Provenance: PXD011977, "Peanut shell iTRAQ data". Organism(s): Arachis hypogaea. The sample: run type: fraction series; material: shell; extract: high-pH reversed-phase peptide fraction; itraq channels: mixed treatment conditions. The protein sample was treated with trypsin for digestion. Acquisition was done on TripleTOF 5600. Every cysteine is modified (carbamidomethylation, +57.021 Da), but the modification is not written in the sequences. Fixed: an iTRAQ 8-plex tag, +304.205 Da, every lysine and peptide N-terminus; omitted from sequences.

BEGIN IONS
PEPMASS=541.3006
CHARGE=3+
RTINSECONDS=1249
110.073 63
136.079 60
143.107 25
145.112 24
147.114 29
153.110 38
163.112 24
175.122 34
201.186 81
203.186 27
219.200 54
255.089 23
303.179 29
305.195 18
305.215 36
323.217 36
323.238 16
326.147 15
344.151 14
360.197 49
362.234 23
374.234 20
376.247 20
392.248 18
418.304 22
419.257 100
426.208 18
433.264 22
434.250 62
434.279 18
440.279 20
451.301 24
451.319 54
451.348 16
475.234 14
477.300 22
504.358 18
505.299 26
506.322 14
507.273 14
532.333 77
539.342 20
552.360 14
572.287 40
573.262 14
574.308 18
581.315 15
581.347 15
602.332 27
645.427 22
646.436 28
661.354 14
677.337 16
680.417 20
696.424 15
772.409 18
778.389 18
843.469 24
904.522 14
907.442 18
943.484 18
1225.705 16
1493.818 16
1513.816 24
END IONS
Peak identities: y(1) = 175.12, y(2) = 303.18, y(5) = 602.33, y(9) = 943.48, b(1) = 433.26, intact tag = 305.22
Assignment: QFVGGNLALDQR
P(correct): 55%
Lower-ranked matches: none
Measured neutral mass: 1620.880 Da